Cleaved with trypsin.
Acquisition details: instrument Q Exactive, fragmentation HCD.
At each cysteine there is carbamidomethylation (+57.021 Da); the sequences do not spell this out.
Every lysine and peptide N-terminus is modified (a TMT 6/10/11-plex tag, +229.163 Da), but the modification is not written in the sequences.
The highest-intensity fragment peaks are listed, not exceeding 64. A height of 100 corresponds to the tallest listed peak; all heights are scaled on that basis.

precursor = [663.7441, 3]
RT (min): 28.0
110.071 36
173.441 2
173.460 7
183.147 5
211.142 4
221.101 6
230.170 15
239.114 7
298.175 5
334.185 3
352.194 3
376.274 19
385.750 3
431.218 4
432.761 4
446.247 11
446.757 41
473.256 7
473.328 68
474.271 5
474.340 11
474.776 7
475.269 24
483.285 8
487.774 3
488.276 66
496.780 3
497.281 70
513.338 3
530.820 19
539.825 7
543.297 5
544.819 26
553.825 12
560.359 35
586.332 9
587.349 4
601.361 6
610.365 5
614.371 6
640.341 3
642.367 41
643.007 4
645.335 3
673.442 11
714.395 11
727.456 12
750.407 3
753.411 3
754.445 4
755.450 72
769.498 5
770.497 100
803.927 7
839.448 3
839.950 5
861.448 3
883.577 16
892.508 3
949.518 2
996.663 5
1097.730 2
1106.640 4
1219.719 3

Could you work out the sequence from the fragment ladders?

The precursor appears at m/z 663.7441 with charge 3+; its neutral mass is 1988.210 Da.

Starting from water plus a proton (19.018), the y series reads from the C-terminus:
y1 376.274: +357.256 = K(+229.16)
y2 473.328: +97.054 = P
y3 560.359: +87.031 = S
y4 673.442: +113.083 = L/I
y5 770.497: +97.055 = P
y6 883.577: +113.080 = L/I
y7 996.663: +113.086 = L/I
Mass difference, last y ion to MH+: 992.55 = an unresolved gap

We read the b series from the N-terminus, starting from a proton (1.007):
b2 446.247: +445.240 = perhaps D + T, or E + S, after taking off the terminal +229.16 (order unknown)
b3 543.297: +97.050 = P
b4 642.367: +99.070 = V
b5 755.450: +113.083 = L/I
b6 892.508: +137.058 = H
b8 1106.640: +214.132 = perhaps L/I + T (order unknown)
b9 1219.719: +113.079 = L/I

Across the two ladders, b 892.508 to the complement of y 996.663: 101.05 = T

Combined: {445.240}PVLHTLLPLSPK. These steps give only the mass of each gap. Mass does not tell L from I, so L stands for either.

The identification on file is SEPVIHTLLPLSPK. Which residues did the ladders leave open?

- (tmt)-SE: calculated 445.238, observed 445.240
The whole peptide comes to 1988.208 Da, against 1988.210 measured.

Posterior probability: 0.99
Identified fragments:
110.071 → H immonium
183.147 → int. LP-CO
211.142 → int. LP
221.101 → int. HT-H2O
230.170 → whole tag
239.114 → int. HT
298.175 → int. PLS
334.185 → int. IHT-H2O
352.194 → int. IHT
376.274 → y1
385.750 → y5++
446.247 → b2
446.757 → b6++
473.328 → y2
488.276 → b7-H2O++
497.281 → b7++
543.297 → b3
544.819 → b8-H2O++
553.825 → b8++
560.359 → y3
601.361 → b9-H2O++
610.365 → b9++
614.371 → a4
642.367 → b4
673.442 → y4
727.456 → a5
755.450 → b5
770.497 → y5
883.577 → y6
892.508 → b6
996.663 → y7
1106.640 → b8
1219.719 → b9